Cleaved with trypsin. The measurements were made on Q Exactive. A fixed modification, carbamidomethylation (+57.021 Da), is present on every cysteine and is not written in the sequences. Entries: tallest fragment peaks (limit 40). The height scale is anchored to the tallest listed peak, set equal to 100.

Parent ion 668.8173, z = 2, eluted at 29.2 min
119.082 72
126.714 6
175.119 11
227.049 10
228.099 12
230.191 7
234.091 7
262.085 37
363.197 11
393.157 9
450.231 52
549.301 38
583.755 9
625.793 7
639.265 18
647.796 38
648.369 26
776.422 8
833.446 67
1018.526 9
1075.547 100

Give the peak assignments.
  175.119 y1
  363.197 y3
  450.231 y4
  549.301 y5
  648.369 y6
  776.422 y7
  833.446 y8
  1018.526 y10
  1075.547 y11
  262.085 b2
  234.091 a2

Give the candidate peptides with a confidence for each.
1. TCGGQGQVVSSTR (confidence 0.99)

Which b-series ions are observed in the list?
b2.

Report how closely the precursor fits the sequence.
The error is 0.0 ppm relative to the theoretical m/z of 668.8173.

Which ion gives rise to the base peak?
m/z 1075.547, ion y11, the last 11 residues (GGQGQVVSSTR), charge 1+.